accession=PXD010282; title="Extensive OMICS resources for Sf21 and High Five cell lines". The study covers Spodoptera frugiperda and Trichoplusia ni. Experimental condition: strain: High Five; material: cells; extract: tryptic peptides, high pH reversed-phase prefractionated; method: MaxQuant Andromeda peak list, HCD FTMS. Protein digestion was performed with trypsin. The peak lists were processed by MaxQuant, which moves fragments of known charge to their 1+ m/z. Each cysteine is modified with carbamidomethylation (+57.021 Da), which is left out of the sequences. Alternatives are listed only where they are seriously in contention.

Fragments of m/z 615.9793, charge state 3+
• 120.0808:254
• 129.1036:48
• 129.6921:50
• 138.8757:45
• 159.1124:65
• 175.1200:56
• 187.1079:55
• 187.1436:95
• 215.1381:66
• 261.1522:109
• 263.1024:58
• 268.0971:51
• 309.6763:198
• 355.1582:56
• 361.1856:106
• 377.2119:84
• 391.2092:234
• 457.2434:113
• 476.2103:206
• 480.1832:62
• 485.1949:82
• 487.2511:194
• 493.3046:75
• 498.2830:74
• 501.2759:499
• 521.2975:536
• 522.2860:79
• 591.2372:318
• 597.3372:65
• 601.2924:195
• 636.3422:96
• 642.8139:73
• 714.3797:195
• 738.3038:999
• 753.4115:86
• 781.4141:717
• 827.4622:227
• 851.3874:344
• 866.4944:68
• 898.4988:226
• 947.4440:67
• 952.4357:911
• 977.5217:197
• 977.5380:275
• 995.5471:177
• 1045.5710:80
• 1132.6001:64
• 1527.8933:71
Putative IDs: {"RHNLPYITIFDDEGR": "high, 99%"}
Modifications: none | Formula: C82H124N24O25 | Monoisotopic mass: 1844.9169 Da | Precursor mass error: -0.5 ppm | Share of listed intensity explained: 65% | Bond coverage: 10 of 14 | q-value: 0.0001 | Protein's organism: Trichoplusia ni
Labelled peaks: {"y1": 175.1200, "y3": 361.1856, "y4": 476.2103, "y5": 591.2372, "y6": 738.3038, "y7": 851.3874, "y8": 952.4357, "b4": 521.2975, "b4^2": 261.1522, "b5^2": 309.6763, "b6": 781.4141, "b6^2": 391.2092, "b8": 995.5471, "b8^2": 498.2830, "b8-H2O": 977.5380, "a4": 493.3046, "int(IT-CO)": 187.1436, "int(IT)": 215.1381, "int(FD)": 263.1024, "F immonium": 120.0808}